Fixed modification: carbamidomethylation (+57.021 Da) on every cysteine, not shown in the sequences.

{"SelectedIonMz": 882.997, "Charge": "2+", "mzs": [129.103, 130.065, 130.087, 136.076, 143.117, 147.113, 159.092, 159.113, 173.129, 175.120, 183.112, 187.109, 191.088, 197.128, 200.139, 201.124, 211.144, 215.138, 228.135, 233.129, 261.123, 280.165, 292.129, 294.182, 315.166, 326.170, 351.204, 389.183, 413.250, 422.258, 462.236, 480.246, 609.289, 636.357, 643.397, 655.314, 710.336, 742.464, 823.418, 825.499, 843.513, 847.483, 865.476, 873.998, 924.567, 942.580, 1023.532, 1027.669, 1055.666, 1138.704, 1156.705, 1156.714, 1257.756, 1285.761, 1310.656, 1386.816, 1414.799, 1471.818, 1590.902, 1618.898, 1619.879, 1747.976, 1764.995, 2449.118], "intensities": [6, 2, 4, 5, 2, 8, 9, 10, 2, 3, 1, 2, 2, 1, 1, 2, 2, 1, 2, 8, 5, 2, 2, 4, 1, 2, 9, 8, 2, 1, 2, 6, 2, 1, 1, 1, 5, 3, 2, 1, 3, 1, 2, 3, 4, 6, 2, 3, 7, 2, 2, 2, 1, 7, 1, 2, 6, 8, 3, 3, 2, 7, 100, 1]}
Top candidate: RIYPIVTVITEEGFK - 99%
PTMs: none | Formula: C83H133N19O23 | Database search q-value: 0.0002 | Organism: Streptomyces rimosus | Precursor neutral mass: 1763.979 Da | Order taken from the database: R1-I5
Matched peaks: 129.103 y1-H2O+, 130.087 y1-NH3+, 136.076 immonium Y, 147.113 y1+, 294.182 y2+, 351.204 y3+, 413.250 b7-H2O++, 422.258 b7++, 462.236 y4-H2O+, 480.246 y4+, 609.289 y5+, 643.397 b5+, 710.336 y6+, 742.464 b6+, 823.418 y7+, 825.499 b7-H2O+, 843.513 b7+, 873.998 parent-H2O++, 924.567 b8-H2O+, 942.580 b8+, 1023.532 y9+, 1027.669 a9+, 1055.666 b9+, 1138.704 b10-H2O+, 1156.705 b10+, 1257.756 a11+, 1285.761 b11+, 1414.799 b12+, 1471.818 b13+, 1590.902 a14+, 1618.898 b14+, 1764.995 parent+

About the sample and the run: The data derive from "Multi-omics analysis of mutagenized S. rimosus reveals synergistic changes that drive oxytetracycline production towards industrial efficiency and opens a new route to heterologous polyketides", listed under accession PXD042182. Origin (species): Streptomyces rimosus subsp. rimosus. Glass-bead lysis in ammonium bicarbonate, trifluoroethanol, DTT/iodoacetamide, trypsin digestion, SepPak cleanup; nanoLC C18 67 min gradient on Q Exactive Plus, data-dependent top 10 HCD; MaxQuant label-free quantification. Experimental condition: material: cells. Peptides were produced with trypsin as the protease. Multiply charged fragments may be listed at their singly charged m/z, since the data were charge-deconvoluted.